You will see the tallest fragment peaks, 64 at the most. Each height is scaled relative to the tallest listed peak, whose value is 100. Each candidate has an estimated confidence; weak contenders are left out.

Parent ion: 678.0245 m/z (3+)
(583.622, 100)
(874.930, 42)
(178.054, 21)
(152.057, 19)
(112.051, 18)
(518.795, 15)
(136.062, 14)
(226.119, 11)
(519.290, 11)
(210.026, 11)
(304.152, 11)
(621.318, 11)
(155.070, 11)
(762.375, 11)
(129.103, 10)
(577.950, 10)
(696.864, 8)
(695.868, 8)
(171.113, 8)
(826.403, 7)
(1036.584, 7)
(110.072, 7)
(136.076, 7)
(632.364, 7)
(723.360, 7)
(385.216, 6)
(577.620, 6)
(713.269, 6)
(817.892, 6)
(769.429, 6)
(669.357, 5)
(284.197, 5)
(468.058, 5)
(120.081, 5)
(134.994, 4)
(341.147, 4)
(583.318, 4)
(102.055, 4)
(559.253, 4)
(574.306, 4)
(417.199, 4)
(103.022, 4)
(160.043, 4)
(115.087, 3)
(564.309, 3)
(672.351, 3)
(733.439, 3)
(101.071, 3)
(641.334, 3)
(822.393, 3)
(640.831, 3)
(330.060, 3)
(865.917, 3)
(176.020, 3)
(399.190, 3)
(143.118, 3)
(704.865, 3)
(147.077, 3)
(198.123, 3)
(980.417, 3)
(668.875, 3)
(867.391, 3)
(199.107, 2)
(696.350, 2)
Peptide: LGLPQDQDEPGLHLSKPTS
P(correct): 99%
PTMs: none
Formula: C88H142N24O31
Error: +12.0 ppm
Explained intensity: 53%
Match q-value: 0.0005
Protein match: Specifically androgen-regulated gene protein (SARG, Q9BW04)
Protein positions: 354-372
Organism: Homo sapiens
Stretches of unproven order: L1-G2, P10-L12, L14-K16, P17-S19
Annotation:
imm Q	101.071
imm E	102.055
imm H	110.072
a2	143.118
b2	171.113
b3	284.197
y3	304.152
PQD internal	341.147
y7^2	385.216
y10^2	518.795
y11-18^2	574.306
y11^2	583.318
y16^3	583.622
y17^3	621.318
y6	632.364
y12^2	640.831
y12^2 iso1	641.334
prec-17^3	672.351
y13-17^2	696.350
y13^2	704.865
y14^2	762.375
y7	769.429
y15-17^2	817.892
y15^2	826.403
y16^2	874.930
y10	1036.584

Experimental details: The biological source of the sample is Homo sapiens. Recorded for this sample: genotype: PCSK2 knockout. Protease used: trypsin. Data acquired on Orbitrap Exploris 480.